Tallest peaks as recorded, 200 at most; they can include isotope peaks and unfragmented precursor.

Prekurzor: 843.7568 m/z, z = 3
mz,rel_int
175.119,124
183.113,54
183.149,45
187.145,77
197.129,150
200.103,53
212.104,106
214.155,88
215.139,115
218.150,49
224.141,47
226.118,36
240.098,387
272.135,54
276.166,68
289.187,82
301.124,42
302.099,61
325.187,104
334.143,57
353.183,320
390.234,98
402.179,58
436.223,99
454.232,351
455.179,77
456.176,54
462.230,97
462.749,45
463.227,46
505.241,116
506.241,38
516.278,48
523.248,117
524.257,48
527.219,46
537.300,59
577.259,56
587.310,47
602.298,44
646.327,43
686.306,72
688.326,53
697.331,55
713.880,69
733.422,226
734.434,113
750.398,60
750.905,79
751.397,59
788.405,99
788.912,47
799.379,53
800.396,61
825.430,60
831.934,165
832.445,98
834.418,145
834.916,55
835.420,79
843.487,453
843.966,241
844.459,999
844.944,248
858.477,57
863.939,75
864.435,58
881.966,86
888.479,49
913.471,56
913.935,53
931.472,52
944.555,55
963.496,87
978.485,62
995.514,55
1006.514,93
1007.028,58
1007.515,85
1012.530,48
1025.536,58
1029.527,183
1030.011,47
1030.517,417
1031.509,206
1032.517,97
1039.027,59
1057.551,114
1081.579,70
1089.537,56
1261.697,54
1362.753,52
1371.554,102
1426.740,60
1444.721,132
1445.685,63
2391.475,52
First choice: [Gln->pyro-Glu]-QQLTSYVYHTGM[Oxidation]IM[Oxidation]KPVFTAAK (confidence 99%)
Modifications: cyclisation to pyroglutamate on the N-terminus, oxidation on M12 and oxidation on M14 | Chemical formula: C115H177N27O33S2 | Monoisotopic mass: 2528.2444 Da | Mass error: +1.7 ppm | Intensity explained: 30% | From protein: NADP-dependent fused malic enzyme oxidoreductase phosphotransacetylase (maeB, Q1LQ12) | Position in protein: 433-454 | Taxon: Cupriavidus metallidurans
Peak identities:
* 212.104 = a(2)
* 218.150 = y(2)
* 240.098 = b(2)
* 289.187 = y(3)
* 325.187 = a(3)
* 353.183 = b(3)
* 390.234 = y(4)
* 402.179 = internal YHT
* 436.223 = b(4)-18
* 454.232 = b(4)
* 516.278 = internal PVFTA
* 523.248 = b(5)-18
* 537.300 = y(5)
* 686.306 = b(6)-18
* 713.880 = y(13)(2+)
* 733.422 = y(7)
* 831.934 = y(15)-64(2+)
* 863.939 = y(15)(2+)
* 864.435 = y(15)(2+) M+1
* 913.471 = y(16)(2+)
* 944.555 = y(9)-64
* 1029.527 = y(18)-18(2+)
* 1030.011 = y(18)-17(2+)
* 1261.697 = y(12)-64
* 1362.753 = y(13)-64
* 1426.740 = y(13)

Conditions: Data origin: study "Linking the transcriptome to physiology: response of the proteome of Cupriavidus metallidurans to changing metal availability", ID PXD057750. The origin of the sample is Cupriavidus metallidurans CH34. Experimental condition: medium: Tris-buffered mineral salt medium with sodium gluconate. Digestion protease: trypsin. How were the spectra acquired? On Orbitrap Exploris 480, using HCD.